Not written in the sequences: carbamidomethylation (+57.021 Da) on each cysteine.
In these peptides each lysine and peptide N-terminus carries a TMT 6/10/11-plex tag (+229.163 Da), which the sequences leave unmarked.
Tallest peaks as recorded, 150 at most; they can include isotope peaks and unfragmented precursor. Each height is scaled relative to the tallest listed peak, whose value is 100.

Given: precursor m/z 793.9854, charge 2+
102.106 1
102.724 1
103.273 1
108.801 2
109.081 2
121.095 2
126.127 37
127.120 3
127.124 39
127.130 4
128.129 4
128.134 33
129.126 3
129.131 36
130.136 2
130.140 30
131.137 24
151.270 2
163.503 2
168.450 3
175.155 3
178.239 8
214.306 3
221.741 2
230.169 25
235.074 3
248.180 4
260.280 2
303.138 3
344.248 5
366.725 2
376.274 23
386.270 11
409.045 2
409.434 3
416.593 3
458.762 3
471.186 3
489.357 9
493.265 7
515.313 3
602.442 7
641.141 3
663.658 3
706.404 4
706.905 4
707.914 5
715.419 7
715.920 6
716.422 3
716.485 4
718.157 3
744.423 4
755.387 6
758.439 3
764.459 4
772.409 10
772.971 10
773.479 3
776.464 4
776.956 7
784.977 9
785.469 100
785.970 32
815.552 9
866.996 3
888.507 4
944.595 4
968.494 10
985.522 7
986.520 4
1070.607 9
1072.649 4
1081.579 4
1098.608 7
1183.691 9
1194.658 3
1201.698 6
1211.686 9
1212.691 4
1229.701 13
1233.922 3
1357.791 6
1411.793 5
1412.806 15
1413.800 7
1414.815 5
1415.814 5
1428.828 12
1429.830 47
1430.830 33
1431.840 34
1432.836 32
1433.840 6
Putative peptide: REQEVNILK
Estimated confidence: firm, 99%
Elemental formula: C64[13C]8H125N17[15N]2O20 | Calculated mass: 1585.9557 Da | Precursor mass error: +0.3 ppm | Bonds covered: 8 of 8 | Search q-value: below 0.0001 | Protein: Myosin-9 (MYH9, A0ABI7YXZ1) | Location: 1186-1194 | Organism: Felis catus | Measured neutral mass: 1585.956 Da | Order taken from the database: none
Interpreted peaks: [(376.27, "y1"), (489.36, "y2"), (602.44, "y3"), (716.49, "y4"), (815.55, "y5"), (944.60, "y6"), (1072.65, "y7"), (1201.70, "y8"), (386.27, "b1"), (515.31, "b2"), (772.41, "b4"), (985.52, "b6"), (493.27, "b6^2"), (1098.61, "b7"), (1211.69, "b8"), (1183.69, "y8-H2O"), (755.39, "b4-NH3"), (968.49, "b6-NH3"), (1081.58, "b7-NH3"), (1194.66, "b8-NH3"), (1070.61, "a7"), (784.98, "p-H2O^2"), (785.47, "p-NH3^2"), (230.17, "cleaved tag"), (126.13, "reporter ion"), (127.12, "reporter ion"), (127.12, "reporter ion"), (127.13, "reporter ion"), (128.13, "reporter ion"), (128.13, "reporter ion"), (129.13, "reporter ion"), (129.13, "reporter ion"), (130.14, "reporter ion"), (130.14, "reporter ion"), (131.14, "reporter ion"), (785.97, "p-NH3^2 13C"), (986.52, "b6 13C"), (1212.69, "b8 13C")]

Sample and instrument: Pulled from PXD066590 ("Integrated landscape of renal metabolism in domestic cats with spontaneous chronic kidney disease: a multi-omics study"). The material is from Felis catus. Digestion protease: trypsin. Instrument | Orbitrap Fusion Lumos.